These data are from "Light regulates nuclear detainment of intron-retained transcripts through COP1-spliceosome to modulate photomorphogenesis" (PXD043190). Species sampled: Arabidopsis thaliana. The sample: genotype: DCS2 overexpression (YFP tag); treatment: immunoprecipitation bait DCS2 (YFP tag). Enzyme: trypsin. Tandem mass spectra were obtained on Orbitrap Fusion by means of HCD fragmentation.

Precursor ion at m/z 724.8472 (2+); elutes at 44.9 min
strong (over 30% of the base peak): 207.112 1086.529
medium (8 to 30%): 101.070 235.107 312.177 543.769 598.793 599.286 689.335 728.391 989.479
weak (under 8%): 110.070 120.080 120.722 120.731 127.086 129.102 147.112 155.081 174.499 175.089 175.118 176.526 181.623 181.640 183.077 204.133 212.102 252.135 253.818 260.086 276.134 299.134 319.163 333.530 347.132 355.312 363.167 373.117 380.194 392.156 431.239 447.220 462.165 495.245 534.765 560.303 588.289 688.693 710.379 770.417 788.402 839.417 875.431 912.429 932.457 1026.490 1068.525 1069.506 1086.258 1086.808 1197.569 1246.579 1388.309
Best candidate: SFQPGGSVTFEHR, 0.99
Modified residues: none
Elemental formula: C64H93N19O20
Mass error: -3.2 ppm
Matched intensity: 74%
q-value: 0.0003
Observed mass: 1447.680 Da
Cleavage: one end was not made by the enzyme
Residues the ladder does not order: S1-F2, F10-E11
Assignments: 175.118 [y1], 312.177 [y2], 588.289 [y4], 689.335 [y5], 788.402 [y6], 875.431 [y7], 932.457 [y8], 989.479 [y9], 495.245 [y9^2], 1086.529 [y10], 543.769 [y10^2], 235.107 [b2], 363.167 [b3], 1068.525 [y10-18], 1069.506 [y10-17], 534.765 [y10-18^2], 1197.569 [y11-17], 598.793 [y11-18^2], 599.286 [y11-17^2], 207.112 [a2], 127.086 [int. PG-28], 155.081 [int. PG], 212.102 [int. PGG], 276.134 [int. FQ], 299.134 [int. PGGS], 101.070 [immonium Q], 110.070 [immonium H], 120.080 [immonium F]